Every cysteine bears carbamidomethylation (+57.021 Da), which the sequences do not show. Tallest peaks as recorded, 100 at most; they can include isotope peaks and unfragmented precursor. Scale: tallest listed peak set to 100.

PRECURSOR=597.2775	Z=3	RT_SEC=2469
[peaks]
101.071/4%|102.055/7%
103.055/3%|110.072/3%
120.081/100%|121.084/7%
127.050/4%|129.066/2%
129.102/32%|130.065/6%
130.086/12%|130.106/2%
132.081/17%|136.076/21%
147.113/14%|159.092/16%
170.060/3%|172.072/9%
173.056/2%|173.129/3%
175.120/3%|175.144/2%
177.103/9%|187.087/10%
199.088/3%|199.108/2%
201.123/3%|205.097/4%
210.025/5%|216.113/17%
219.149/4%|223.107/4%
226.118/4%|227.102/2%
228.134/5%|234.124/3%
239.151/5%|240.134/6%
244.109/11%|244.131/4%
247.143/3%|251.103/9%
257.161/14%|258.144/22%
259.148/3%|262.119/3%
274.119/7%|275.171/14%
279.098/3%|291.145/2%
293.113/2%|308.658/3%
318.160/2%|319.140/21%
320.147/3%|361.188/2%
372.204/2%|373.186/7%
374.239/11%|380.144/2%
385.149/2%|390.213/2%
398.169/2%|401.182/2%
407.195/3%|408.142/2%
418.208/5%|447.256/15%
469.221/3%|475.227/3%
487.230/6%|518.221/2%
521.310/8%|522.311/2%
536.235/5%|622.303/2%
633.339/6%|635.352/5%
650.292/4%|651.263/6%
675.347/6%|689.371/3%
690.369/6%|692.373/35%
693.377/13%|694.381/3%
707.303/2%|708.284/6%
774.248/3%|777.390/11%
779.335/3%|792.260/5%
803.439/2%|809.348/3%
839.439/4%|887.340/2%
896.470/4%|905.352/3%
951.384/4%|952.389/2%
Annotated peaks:
- 147.113: y1
- 275.171: y2
- 374.239: y3
- 521.310: y4
- 635.352: y5
- 692.373: y6
- 839.439: y7
- 896.470: y8
- 244.109: b2
- 372.204: b3
- 487.230: b4
- 650.292: b5
- 779.335: b6
- 951.384: b8
- 129.102: y1-H2O
- 130.086: y1-NH3
- 257.161: y2-H2O
- 258.144: y2-NH3
- 675.347: y6-NH3
- 469.221: b4-H2O
- 216.113: a2
- 622.303: a5
- 172.072: internal GN
- 173.056: internal N[Deamidated]G
- 177.103: internal GF-CO
- 205.097: internal GF
- 219.149: internal FV-CO
- 228.134: internal VQ
- 234.124: internal NF-CO
- 244.131: internal KD
- 247.143: internal FV
- 251.103: internal DY-CO
- 262.119: internal NF
- 279.098: internal DY
- 293.113: internal YE
- 319.140: internal FGN
- 361.188: internal NFV
- 407.195: internal KDY
- 408.142: internal DYE
- 418.208: internal GNFV
- 536.235: internal KDYE
- 101.071: imm(Q)
- 102.055: imm(E)
- 120.081: imm(F)
- 136.076: imm(Y)
- 159.092: imm(W)
- 121.084: imm(F) M+1
- 130.106: y1-H2O M+1
- 259.148: y2-NH3 M+1
- 522.311: y4 M+1
- 693.377: y6 M+1
- 694.381: y6 M+2
- 952.389: b8 M+1
Suggested sequence: GWKDYEN[Deamidated]GFGNFVQK
Assignment confidence: confident
Modifications: deamidation on N7
Chemical formula: C83H112N20O25
Calculated monoisotopic mass: 1788.8107 Da
Precursor error: -0.0 ppm
Intensity explained: 71%
Protein's organism: Homo sapiens
Order not shown by the fragments: G1-W2

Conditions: Sample from Homo sapiens. Experimental condition: material: ejaculated spermatozoa. Digestion of the proteins employed trypsin. Which fragmentation method? HCD.